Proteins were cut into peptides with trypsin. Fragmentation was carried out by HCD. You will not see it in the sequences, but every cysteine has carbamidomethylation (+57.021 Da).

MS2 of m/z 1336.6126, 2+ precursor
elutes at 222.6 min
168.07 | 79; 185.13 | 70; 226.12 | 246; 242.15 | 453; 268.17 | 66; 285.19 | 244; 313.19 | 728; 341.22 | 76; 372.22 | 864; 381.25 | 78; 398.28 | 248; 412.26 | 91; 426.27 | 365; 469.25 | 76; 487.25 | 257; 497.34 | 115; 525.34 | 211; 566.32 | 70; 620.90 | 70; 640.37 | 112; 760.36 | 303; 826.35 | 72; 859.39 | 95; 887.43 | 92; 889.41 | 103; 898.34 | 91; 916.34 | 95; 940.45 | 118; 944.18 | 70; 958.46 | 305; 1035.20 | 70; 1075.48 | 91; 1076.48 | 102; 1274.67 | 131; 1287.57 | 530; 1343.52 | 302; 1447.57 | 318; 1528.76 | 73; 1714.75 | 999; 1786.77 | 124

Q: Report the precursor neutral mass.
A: First m/z − 1.00728, then × 2: 2671.211 Da.

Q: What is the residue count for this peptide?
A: Peptide length = 24 residues.

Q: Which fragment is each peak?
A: 372.22 y3 +PQK; 487.25 y4 +D; 760.36 y6 +SW; 889.41 y7 +E; 1075.48 y8 +W; 1287.57 y10 +PD; 1447.57 y11 +C; 1714.75 y14 +PGL; 185.13 b2 +AL; 242.15 b3 +G; 313.19 b4 +A; 426.27 b5 +L; 525.34 b6 +V; 640.37 b7 +D; 887.43 b9 +SC; 958.46 b10 +A; 940.45 b10-H2O; 285.19 a4; 398.28 a5; 497.34 a6; 226.12 internal-PQ; 268.17 internal-PGL; 341.22 internal-GALV; 1076.48 y8 isotope

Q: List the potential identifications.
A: ALGALVDSCAPGLCPDWESWDPQK
Confidence: 99%

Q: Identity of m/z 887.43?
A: Assignment for m/z 887.43: b9, i.e. the first 9 residues (ALGALVDSC), charge 1+.